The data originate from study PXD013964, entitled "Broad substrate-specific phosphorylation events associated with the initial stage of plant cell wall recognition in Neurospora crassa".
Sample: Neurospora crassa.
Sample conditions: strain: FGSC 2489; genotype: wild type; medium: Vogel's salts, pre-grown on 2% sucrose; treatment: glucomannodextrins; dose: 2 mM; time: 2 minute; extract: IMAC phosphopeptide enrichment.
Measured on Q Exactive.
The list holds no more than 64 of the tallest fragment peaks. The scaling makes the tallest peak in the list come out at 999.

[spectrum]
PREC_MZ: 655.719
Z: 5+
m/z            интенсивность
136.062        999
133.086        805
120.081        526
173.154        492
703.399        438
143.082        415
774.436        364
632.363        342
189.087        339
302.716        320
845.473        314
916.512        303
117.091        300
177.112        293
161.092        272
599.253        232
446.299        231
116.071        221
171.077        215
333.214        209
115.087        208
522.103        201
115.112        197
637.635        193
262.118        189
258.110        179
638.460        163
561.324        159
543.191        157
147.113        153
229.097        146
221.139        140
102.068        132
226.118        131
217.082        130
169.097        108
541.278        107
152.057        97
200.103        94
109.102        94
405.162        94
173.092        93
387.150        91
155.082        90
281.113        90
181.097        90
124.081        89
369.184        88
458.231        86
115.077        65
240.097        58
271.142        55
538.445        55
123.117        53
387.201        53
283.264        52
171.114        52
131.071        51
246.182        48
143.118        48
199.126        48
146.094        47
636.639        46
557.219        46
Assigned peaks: none made
Matches: not identified